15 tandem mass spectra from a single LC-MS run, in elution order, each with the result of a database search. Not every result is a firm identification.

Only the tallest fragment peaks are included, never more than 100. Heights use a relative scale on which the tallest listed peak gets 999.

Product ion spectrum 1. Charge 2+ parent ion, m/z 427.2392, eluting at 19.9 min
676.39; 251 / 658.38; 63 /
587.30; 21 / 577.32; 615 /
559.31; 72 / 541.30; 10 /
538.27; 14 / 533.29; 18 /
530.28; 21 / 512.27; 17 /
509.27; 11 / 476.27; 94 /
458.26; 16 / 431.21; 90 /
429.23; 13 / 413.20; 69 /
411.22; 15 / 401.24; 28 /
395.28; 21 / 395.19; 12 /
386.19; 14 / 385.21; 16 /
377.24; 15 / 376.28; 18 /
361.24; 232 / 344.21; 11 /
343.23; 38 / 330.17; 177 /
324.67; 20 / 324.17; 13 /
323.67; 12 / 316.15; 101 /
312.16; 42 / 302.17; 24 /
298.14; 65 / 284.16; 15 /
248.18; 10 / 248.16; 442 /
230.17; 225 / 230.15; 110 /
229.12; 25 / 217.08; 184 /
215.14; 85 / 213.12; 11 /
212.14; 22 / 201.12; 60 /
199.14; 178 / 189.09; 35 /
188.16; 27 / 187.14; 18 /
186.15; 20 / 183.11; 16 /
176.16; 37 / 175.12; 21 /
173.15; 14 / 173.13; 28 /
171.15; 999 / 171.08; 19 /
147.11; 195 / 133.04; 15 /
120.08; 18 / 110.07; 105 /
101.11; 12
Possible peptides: unidentified

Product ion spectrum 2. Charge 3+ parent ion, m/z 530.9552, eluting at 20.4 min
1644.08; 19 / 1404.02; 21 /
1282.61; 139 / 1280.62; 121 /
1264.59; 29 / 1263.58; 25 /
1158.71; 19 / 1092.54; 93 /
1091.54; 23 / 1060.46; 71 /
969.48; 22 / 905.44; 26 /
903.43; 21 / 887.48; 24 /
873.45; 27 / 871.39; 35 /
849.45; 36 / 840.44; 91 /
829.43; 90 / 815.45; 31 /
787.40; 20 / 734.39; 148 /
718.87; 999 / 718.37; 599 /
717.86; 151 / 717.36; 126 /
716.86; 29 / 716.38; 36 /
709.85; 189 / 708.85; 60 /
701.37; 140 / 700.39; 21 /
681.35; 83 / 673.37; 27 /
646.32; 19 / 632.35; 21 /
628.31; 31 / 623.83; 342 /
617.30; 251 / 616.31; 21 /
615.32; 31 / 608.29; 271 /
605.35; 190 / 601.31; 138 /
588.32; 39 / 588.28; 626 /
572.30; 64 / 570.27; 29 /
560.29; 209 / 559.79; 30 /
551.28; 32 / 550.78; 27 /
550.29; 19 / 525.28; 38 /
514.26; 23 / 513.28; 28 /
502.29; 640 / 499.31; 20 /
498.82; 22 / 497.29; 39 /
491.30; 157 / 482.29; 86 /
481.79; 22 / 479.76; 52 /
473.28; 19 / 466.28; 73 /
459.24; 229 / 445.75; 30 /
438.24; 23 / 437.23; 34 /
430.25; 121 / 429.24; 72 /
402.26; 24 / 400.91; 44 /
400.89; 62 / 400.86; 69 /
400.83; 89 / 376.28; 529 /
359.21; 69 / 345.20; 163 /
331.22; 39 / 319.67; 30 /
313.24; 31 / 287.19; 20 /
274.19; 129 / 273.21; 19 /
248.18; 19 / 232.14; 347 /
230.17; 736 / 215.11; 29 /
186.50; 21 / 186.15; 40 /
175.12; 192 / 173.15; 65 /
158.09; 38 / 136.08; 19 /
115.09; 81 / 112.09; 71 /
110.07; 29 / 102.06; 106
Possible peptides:
  [TMT6plex]-DNELRENDK[TMT6plex]: near certain, 99%
Peaks accounted for:
102.06,imm E
112.09,imm R-NH3
230.17,cleaved tag
345.20,b1+
376.28,y1+
429.24,b5++
437.23,y5-NH3++
445.75,y5++
459.24,b2+
491.30,y2+
502.29,y6++
513.28,int(NELR)
525.28,p-NH3+++
550.78,b7++
551.28,b7++ iso1
560.29,a3+
570.27,b3-H2O+
588.28,b3+
588.32,y3-NH3+
605.35,y3+
608.29,b8++
615.32,y8-NH3++
623.83,y8++
673.37,a4+
701.37,b4+
716.38,y4-H2O+
717.36,y4-NH3+
734.39,y4+
840.44,b5-NH3+
873.45,y5-NH3+
969.48,b6-NH3+

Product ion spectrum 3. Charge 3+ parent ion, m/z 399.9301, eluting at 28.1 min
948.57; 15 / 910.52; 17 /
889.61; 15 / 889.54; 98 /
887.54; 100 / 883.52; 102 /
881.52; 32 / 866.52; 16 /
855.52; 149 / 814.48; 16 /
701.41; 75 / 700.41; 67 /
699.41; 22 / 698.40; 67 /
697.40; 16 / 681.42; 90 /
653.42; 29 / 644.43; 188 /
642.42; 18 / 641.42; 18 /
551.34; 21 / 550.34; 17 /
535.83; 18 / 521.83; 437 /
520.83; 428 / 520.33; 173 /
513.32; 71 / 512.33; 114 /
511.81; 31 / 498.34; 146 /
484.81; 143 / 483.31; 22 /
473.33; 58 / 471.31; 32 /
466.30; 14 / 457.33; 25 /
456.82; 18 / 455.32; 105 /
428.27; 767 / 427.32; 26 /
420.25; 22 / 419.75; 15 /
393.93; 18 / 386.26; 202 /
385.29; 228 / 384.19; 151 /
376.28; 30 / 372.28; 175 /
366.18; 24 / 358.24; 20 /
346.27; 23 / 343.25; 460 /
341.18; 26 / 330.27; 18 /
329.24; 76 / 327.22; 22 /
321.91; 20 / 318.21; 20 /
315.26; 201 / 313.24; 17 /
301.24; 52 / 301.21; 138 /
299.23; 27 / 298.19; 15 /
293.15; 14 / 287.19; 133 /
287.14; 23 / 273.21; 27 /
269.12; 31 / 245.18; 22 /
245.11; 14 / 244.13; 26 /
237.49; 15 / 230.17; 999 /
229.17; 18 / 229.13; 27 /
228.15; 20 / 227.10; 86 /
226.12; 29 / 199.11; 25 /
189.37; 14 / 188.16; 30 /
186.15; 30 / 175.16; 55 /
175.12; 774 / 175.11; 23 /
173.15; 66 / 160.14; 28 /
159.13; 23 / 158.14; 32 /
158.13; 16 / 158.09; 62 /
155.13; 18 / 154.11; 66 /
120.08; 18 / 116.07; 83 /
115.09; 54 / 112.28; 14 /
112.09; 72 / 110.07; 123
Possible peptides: no confident match

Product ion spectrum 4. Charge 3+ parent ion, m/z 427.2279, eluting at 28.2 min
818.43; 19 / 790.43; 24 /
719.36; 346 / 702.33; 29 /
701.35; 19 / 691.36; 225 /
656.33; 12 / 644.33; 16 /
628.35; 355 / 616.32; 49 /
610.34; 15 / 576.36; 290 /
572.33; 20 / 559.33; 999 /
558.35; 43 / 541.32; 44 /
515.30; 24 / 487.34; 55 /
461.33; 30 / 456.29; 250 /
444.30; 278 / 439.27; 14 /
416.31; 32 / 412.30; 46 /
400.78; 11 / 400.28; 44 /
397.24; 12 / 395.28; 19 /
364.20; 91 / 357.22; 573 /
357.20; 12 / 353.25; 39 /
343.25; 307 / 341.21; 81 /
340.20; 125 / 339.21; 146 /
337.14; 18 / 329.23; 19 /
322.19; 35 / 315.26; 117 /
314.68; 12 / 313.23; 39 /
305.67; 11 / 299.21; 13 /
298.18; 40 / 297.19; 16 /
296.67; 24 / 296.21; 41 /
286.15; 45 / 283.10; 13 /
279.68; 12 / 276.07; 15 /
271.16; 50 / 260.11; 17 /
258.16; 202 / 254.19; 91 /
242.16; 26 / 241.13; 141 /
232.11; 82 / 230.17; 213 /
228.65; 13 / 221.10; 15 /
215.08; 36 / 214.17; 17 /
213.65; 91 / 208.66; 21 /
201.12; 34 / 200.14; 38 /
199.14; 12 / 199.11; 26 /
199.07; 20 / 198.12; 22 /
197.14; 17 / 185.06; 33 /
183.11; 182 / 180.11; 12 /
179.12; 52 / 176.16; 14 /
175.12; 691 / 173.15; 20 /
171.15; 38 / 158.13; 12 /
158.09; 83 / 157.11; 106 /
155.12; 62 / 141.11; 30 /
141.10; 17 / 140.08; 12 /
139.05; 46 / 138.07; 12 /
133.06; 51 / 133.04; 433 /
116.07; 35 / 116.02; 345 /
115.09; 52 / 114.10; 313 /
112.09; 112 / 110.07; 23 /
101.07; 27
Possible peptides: unidentified

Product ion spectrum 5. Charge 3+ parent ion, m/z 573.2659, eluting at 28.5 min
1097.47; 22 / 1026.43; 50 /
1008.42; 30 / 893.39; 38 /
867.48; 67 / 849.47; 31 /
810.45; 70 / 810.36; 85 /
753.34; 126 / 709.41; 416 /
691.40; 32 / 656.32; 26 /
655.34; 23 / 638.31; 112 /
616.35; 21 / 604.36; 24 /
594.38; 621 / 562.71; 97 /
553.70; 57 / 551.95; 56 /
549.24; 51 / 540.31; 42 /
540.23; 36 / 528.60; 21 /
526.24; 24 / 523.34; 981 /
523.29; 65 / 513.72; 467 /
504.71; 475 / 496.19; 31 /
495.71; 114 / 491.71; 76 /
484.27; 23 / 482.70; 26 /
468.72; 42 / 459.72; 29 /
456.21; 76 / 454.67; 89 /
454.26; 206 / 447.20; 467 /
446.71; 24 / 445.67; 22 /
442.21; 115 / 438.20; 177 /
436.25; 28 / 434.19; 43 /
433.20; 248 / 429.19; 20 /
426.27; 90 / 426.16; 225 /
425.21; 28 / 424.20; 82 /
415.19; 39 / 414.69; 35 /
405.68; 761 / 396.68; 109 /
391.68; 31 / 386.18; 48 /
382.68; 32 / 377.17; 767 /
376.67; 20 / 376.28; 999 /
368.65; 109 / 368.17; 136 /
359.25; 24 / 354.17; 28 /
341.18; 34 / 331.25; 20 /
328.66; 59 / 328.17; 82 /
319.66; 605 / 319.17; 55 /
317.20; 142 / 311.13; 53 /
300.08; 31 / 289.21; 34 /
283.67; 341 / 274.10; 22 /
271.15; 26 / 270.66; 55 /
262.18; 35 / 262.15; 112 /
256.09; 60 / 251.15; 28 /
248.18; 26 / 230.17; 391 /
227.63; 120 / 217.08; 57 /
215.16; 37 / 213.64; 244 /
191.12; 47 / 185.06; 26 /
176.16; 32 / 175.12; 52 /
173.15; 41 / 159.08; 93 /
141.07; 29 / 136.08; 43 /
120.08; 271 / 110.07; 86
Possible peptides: unknown

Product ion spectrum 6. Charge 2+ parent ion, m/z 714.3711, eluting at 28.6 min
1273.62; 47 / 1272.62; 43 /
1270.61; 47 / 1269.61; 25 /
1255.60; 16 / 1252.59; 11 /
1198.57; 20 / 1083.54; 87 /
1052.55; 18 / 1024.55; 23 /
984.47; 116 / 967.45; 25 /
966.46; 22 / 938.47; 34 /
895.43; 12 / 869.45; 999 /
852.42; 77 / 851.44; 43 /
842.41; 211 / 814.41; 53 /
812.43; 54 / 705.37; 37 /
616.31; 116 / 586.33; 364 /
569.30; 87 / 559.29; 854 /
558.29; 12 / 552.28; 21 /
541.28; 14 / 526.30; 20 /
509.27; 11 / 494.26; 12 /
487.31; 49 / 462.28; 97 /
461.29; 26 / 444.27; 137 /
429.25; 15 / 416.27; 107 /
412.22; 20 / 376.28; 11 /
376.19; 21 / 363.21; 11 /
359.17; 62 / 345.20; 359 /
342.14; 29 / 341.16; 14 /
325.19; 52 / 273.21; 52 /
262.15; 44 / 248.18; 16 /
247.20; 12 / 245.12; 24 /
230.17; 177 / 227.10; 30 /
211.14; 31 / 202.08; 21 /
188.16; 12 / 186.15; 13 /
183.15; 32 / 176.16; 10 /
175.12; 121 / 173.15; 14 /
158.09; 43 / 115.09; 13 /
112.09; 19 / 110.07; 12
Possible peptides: unassigned

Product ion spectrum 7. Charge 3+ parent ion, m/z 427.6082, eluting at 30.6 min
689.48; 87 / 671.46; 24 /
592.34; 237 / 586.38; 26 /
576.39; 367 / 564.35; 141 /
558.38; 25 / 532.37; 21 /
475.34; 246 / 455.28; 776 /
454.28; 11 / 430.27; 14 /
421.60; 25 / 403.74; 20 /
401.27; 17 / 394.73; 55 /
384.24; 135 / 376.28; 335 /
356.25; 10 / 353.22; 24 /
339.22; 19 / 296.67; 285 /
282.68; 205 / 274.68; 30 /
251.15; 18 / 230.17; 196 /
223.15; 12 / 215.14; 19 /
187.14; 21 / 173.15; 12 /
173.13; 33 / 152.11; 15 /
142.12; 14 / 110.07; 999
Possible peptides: unidentified

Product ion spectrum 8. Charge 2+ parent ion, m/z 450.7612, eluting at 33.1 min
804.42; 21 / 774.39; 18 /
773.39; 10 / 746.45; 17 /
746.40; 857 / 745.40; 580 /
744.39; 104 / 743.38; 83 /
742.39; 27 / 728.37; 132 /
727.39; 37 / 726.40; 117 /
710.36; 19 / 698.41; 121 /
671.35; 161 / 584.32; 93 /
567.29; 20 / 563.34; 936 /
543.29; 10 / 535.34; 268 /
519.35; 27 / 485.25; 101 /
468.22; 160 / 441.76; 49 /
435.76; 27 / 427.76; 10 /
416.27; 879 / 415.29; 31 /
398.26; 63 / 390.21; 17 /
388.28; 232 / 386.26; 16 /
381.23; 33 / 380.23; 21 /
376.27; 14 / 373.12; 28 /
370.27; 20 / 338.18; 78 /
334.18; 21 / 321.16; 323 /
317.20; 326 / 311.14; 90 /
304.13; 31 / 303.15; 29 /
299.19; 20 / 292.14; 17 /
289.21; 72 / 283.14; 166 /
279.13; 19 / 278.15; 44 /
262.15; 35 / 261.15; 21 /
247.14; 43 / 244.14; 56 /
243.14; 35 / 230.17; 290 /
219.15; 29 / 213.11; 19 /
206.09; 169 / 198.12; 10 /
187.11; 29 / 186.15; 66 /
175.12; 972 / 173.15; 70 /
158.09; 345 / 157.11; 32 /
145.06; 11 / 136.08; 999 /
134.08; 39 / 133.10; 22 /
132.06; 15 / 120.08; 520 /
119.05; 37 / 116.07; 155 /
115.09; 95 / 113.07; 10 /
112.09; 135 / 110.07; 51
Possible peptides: none found

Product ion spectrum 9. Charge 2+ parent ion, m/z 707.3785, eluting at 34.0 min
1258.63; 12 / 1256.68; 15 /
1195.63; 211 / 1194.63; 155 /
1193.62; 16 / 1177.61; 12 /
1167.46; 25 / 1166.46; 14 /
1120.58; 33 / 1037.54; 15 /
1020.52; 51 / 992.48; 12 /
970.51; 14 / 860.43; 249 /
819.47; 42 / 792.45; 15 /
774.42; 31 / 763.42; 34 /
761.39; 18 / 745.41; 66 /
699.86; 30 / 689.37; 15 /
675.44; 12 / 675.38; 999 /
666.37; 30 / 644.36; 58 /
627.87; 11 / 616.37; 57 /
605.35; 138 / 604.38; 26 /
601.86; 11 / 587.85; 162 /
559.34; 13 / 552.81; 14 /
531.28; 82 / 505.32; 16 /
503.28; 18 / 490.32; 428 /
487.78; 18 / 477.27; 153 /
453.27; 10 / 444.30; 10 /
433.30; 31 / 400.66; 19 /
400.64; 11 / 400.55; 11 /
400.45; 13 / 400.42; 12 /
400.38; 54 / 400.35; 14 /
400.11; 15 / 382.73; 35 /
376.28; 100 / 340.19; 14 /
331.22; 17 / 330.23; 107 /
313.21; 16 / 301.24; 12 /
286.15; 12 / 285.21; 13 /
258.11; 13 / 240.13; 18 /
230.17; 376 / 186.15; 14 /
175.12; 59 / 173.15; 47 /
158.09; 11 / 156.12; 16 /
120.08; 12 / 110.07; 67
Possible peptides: no peptide assigned

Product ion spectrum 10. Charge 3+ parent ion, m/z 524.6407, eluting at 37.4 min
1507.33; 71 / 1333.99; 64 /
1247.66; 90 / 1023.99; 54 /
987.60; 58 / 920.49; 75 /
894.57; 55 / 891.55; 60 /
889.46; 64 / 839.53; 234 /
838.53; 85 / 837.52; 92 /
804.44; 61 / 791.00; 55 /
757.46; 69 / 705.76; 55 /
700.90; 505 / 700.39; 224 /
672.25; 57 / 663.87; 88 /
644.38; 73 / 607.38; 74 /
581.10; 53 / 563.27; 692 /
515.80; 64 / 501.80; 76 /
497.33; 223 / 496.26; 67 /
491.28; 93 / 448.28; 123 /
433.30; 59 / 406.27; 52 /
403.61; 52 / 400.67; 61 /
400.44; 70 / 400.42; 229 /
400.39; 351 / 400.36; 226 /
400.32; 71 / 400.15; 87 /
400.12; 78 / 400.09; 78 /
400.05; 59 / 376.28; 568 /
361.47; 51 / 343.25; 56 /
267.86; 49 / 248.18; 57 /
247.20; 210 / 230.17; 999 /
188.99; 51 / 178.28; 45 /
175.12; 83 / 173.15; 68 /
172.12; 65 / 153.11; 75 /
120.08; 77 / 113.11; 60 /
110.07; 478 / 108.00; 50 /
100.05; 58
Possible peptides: unidentified

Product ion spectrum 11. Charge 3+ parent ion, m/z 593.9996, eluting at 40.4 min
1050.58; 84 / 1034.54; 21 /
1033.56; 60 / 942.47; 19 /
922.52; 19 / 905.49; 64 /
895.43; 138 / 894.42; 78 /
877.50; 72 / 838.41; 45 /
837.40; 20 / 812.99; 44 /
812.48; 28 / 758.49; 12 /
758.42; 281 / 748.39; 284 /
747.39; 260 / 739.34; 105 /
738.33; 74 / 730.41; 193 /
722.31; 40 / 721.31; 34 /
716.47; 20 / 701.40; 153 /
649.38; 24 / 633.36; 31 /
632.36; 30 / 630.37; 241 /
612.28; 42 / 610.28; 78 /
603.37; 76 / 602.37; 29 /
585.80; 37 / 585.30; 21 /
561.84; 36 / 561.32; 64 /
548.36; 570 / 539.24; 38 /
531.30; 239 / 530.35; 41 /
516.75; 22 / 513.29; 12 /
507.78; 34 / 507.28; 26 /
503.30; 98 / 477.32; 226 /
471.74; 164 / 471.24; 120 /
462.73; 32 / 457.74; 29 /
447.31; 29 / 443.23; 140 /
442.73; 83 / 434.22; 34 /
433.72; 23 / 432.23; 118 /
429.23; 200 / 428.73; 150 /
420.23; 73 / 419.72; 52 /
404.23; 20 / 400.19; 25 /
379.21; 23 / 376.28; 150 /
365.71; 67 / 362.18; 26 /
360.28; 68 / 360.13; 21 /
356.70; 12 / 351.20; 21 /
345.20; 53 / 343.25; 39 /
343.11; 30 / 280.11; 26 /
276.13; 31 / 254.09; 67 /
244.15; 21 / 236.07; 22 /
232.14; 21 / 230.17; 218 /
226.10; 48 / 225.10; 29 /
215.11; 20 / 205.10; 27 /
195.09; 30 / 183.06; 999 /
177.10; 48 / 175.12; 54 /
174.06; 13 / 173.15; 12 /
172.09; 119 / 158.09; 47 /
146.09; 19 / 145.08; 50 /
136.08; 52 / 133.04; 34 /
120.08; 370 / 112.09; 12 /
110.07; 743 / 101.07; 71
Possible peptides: unassigned

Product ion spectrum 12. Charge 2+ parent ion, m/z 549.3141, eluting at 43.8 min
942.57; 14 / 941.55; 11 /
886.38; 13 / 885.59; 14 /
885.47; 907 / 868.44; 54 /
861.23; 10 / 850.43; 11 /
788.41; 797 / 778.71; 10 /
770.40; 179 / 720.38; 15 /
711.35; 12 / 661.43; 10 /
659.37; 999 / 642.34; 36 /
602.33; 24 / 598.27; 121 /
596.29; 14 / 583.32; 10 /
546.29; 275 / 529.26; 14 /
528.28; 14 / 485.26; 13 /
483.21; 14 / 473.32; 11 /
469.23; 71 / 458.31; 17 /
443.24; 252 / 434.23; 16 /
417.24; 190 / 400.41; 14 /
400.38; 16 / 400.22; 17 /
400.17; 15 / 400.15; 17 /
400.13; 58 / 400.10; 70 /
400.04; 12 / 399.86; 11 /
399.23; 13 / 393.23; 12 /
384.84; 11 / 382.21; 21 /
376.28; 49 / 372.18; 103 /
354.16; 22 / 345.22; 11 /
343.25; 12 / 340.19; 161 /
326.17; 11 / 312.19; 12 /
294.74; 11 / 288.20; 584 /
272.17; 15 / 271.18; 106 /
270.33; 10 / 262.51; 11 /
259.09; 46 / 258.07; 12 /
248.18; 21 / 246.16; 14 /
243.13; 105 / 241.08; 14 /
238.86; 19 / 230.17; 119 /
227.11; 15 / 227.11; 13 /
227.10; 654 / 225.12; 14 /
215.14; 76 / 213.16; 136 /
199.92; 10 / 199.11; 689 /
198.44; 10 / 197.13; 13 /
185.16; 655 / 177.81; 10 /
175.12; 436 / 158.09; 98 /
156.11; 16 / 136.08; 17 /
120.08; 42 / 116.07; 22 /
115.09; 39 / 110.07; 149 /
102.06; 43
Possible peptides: no peptide assigned

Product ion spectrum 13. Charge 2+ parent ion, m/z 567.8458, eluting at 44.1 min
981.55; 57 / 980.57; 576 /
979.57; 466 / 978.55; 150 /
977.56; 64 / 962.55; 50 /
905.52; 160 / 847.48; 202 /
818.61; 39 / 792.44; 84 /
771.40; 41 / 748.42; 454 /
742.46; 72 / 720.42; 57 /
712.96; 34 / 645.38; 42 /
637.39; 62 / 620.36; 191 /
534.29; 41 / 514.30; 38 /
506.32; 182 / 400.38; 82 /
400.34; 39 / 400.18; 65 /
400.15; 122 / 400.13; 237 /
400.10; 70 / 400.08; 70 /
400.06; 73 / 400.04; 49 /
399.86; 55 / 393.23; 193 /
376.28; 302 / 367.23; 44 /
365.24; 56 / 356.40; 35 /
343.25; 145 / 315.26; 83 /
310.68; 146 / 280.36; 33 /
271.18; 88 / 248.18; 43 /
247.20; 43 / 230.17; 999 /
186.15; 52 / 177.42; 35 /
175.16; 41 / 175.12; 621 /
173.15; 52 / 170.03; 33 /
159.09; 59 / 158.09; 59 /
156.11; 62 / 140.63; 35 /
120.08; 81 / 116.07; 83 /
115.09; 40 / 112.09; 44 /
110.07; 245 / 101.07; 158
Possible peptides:
  [TMT6plex]-YLNQVLR: likely, 80%
  other: long shot, 20%
Peaks accounted for:
101.07,imm Q
112.09,imm R-NH3
158.09,y1-NH3+
175.12,y1+
230.17,cleaved tag
271.18,y2-NH3+
365.24,a1+
393.23,b1+
506.32,b2+
620.36,b3+
720.42,a4+
742.46,y6+
748.42,b4+
847.48,b5+

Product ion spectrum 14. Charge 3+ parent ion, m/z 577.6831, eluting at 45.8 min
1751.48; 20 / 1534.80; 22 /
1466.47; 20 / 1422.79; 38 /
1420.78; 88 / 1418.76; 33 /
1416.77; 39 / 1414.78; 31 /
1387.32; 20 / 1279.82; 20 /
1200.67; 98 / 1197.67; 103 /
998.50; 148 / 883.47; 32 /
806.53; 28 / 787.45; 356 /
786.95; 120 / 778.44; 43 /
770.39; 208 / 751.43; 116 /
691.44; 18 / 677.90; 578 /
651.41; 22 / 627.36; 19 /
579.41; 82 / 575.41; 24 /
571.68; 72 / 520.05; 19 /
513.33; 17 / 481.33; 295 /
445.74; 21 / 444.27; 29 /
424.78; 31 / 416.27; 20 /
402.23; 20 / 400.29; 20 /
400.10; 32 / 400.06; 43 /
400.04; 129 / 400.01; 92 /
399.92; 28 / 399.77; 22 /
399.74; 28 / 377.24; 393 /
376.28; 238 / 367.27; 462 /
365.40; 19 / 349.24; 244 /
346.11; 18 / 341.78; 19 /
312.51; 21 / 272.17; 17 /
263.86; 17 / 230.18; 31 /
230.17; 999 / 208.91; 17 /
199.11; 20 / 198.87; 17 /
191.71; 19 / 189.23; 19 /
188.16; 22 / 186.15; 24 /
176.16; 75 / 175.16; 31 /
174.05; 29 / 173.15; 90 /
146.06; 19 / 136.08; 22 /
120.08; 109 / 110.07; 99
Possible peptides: unassigned

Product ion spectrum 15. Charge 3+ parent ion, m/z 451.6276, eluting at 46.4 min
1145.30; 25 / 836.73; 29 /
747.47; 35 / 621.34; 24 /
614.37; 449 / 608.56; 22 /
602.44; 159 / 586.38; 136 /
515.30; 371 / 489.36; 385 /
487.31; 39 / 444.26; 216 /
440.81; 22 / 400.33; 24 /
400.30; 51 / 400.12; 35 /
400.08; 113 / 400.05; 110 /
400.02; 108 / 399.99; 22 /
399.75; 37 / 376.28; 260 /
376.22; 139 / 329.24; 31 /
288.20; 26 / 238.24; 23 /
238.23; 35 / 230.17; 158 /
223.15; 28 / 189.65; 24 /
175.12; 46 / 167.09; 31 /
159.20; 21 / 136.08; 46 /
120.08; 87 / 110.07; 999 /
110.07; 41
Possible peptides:
  [TMT6plex]-VDAVHLLK[TMT6plex]: very likely, 95%
Peaks accounted for:
110.07,imm H
230.17,cleaved tag
329.24,b1+
376.22,b5++
376.28,y1+
444.26,b2+
487.31,a3+
489.36,y2+
515.30,b3+
586.38,a4+
602.44,y3+
614.37,b4+

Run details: In terms of species, the sample is from Rattus norvegicus. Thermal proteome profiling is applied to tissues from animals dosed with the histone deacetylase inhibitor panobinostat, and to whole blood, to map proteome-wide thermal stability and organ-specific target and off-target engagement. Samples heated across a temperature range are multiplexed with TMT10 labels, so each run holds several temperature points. Digestion was done with trypsin. Tandem mass spectra were obtained on Q Exactive by means of HCD fragmentation.